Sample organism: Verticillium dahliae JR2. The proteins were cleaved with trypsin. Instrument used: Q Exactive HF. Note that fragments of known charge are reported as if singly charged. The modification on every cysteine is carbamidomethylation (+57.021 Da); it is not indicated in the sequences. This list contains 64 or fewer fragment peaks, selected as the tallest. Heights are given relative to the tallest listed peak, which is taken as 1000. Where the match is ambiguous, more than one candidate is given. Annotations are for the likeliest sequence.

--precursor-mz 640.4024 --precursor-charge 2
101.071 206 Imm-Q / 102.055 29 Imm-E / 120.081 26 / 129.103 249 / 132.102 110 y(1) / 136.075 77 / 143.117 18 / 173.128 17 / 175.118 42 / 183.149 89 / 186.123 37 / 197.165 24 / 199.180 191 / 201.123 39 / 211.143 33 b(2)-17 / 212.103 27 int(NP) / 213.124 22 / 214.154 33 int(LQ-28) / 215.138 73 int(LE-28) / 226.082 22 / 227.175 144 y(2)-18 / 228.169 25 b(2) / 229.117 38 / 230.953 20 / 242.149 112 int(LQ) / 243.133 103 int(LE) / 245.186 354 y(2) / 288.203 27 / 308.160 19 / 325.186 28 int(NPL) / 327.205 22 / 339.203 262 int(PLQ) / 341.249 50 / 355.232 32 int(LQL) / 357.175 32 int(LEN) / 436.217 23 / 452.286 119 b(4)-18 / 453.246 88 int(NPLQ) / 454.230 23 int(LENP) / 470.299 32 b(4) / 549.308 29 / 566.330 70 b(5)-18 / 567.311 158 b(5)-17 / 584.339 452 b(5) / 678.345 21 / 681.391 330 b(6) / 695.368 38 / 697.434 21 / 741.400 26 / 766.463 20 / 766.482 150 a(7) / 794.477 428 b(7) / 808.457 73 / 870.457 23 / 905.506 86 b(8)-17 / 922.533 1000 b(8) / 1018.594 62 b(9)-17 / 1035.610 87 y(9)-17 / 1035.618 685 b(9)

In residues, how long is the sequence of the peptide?
11 residues in total.

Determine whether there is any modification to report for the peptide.
Negative.

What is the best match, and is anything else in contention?
KVLENPLQLLL
Confidence in the match: confident

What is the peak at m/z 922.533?
The peak at m/z 922.533 is assigned to b(8), which represents the first 8 residues (KVLENPLQ), charge 1+.